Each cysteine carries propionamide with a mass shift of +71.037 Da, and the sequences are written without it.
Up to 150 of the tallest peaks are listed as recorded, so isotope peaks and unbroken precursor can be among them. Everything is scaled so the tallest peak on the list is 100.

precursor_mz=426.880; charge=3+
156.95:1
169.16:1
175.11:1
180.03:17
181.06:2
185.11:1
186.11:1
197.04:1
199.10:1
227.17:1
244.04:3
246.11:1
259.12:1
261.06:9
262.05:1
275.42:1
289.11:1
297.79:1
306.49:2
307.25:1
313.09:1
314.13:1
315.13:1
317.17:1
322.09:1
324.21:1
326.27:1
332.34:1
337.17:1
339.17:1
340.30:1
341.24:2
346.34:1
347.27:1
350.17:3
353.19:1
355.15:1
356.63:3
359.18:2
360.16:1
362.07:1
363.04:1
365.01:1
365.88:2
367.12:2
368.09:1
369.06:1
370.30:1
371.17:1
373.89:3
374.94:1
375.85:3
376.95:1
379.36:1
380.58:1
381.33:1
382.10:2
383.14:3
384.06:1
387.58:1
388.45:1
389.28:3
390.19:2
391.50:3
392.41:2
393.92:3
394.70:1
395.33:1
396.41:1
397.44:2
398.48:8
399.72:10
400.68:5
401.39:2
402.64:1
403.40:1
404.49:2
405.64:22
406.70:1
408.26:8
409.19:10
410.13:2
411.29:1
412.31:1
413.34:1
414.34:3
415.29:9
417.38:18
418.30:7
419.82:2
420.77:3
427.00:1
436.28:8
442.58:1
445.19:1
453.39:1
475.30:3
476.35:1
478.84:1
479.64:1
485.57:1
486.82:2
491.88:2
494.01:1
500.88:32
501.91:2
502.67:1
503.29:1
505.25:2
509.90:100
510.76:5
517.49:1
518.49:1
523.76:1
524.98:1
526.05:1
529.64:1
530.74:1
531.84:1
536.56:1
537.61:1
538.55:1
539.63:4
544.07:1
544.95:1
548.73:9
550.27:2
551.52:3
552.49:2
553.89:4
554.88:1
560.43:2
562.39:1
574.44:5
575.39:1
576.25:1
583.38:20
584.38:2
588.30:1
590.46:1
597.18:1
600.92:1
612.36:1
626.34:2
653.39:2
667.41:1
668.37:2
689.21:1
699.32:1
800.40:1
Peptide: LM[Oxidation]FATSHTQAR, probability 99%
Formula: C54H87N17O17S; Calculated monoisotopic mass: 1277.6187 Da; Matched intensity: 38%; Bond coverage: 5 of 10; Precursor neutral mass: 1277.618 Da; Order taken from the database: A4-T5, S6-H7, T8-R11
What each peak is: 261.06 -> b(2); 350.17 -> y(6)²⁺; 408.26 -> b(3); 436.28 -> y(8)²⁺; 475.30 -> y(4); 476.35 -> y(4) 13C; 500.88 -> y(9)-H2O²⁺; 509.90 -> y(9)²⁺; 583.38 -> y(10)²⁺

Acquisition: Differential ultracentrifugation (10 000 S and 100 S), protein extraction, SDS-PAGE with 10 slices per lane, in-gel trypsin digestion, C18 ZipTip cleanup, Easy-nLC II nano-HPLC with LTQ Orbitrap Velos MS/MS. Experimental condition: run type: fraction series; organism: Methanosaeta and Candidatus Velamenicoccus archaeovorus (enrichment culture); material: cells; medium: methanogenic medium with limonene as carbon source; extract: 10 000 S pellet (10kS cells); fraction: gel slice 02. The digestion used trypsin. Setup: LTQ Orbitrap Velos, CID. Fragments were measured at unit resolution, so match them within 0.5 m/z.